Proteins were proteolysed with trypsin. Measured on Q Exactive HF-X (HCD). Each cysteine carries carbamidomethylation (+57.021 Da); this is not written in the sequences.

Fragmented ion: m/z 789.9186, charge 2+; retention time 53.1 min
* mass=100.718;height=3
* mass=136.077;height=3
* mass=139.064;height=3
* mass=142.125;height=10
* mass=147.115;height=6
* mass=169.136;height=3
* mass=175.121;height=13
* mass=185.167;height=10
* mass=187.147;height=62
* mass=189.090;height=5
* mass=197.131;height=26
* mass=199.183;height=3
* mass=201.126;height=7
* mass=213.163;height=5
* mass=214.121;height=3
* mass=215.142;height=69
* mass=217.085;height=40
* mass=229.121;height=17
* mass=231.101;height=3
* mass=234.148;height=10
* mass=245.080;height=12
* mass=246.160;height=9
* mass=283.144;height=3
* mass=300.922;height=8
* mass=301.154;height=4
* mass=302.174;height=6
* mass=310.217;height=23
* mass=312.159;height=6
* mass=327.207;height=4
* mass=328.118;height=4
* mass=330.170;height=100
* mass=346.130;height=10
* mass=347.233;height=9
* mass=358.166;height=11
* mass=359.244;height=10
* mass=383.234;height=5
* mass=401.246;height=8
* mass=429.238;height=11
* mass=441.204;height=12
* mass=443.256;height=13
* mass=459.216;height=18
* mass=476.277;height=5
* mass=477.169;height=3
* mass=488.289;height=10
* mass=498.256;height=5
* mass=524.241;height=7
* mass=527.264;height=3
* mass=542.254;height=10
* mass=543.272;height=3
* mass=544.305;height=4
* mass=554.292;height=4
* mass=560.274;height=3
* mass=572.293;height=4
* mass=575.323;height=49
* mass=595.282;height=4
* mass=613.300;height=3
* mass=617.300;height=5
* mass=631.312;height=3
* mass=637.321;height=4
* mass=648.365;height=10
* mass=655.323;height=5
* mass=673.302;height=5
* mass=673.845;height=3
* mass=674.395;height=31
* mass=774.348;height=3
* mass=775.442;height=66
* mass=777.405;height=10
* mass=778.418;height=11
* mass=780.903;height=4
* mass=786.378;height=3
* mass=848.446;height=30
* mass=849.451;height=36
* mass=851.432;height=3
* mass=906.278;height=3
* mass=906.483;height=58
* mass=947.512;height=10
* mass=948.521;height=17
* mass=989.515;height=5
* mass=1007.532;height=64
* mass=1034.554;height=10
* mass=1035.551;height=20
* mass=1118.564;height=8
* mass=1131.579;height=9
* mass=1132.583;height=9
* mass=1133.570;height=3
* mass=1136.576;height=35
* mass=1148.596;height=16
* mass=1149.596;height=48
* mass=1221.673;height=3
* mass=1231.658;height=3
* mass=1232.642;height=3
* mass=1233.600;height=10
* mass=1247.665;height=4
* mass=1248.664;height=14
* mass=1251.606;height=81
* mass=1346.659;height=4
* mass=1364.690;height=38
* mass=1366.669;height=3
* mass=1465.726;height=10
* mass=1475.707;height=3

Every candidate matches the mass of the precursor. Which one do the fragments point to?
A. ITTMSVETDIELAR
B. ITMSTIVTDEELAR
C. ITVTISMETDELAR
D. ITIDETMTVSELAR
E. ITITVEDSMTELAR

Pick D, ITIDETMTVSELAR.

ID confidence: high, 99%
Peak identities:
175.121: y1
187.147: a2
197.131: b2-H2O
201.126: int TV
215.142: b2
229.121: int ID
231.101: int ET
245.080: int DE
246.160: y2
310.217: b3-H2O
328.118: int DET-H2O
346.130: int DET
358.166: int IDE
359.244: y3
443.256: b4
459.216: int TIDE
477.169: int DETM
488.289: y4
554.292: b5-H2O
560.274: y10-NH3 2+
575.323: y5
617.300: y11-H2O 2+
673.845: y12-H2O 2+
674.395: y6
775.442: y7
780.903: precursor-H2O 2+
786.378: b7-H2O
906.483: y8
989.515: y9-H2O
1007.532: y9
1118.564: y10-H2O
1136.576: y10
1233.600: y11-H2O
1251.606: y11
1364.690: y12
Likely co-fragmented peptide: TDLVNSVAEATELSK [z=2] - y1 147.115, b2 217.085, y2 234.148, b3 330.170, y3 347.233, b4 429.238, y4 476.277, y6 648.365, y7 777.405, y8 848.446, y9 947.512, y10 1034.554, y11 1148.596, y12 1247.665